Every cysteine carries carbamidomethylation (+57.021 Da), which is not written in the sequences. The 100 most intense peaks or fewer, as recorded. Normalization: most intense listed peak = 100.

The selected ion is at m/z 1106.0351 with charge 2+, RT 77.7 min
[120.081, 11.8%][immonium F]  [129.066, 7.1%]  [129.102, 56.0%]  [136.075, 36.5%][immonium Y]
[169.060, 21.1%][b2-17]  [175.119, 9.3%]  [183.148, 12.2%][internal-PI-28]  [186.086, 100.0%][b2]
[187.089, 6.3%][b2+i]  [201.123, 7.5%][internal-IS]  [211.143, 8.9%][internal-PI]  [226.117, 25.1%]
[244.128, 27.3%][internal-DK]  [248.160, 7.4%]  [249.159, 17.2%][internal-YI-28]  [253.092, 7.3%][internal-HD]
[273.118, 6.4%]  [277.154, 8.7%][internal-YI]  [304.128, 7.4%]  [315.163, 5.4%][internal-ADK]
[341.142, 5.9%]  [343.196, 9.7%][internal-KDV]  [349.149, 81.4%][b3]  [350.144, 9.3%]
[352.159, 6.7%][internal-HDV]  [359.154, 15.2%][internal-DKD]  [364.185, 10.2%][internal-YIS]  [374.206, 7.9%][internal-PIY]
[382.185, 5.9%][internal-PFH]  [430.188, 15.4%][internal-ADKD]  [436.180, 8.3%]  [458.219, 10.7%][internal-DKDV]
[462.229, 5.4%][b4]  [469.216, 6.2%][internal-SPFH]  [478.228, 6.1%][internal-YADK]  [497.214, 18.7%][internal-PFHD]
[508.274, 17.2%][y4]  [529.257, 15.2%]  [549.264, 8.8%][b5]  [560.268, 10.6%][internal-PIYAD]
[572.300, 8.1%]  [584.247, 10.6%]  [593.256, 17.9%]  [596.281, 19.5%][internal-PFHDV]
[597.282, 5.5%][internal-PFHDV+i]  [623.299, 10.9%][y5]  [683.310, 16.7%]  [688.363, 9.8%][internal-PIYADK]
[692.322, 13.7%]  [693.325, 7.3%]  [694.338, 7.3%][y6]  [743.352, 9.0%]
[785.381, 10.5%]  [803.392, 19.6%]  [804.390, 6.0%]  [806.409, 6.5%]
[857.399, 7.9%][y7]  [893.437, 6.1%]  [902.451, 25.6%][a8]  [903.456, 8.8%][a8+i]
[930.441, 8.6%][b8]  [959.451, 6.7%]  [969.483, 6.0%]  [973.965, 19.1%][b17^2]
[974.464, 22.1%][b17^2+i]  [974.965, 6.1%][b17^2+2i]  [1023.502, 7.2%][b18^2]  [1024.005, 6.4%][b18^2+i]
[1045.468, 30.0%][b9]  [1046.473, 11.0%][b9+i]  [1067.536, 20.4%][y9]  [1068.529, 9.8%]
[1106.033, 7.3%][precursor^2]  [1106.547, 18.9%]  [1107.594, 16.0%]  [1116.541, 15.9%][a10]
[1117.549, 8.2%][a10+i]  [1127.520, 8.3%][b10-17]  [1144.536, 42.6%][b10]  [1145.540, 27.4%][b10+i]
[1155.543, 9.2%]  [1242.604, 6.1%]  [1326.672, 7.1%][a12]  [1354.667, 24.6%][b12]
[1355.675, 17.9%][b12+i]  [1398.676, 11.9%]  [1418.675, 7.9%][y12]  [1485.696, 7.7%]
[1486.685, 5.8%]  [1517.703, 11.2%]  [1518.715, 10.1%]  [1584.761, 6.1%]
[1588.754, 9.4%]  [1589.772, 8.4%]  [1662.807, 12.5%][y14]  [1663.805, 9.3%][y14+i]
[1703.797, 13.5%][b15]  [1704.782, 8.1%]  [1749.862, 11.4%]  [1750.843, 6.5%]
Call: GQYISPFHDVPIYADKDVF (confidence 0.99)
Molecular formula: C105H147N23O30; Precursor mass error: -5.8 ppm; Explained intensity: 67%; Bonds covered: 14 of 18; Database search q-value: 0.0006; Protein match: Inorganic pyrophosphatase (Ppa1, Q9D819); Taxon: Mus musculus; Peptide ends: one end was not made by the enzyme; Stretches of unproven order: G1-Q2, P6-F7, P11-I12, K16-D17

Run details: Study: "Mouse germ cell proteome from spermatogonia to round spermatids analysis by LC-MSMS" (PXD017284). Sample organism: Mus musculus. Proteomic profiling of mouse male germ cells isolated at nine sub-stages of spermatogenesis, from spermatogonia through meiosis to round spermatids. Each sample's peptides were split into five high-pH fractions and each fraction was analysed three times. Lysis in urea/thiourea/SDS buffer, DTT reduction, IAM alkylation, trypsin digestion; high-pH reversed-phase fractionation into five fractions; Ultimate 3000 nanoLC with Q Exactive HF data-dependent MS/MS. Cleaved with trypsin. Setup: Q Exactive HF, HCD.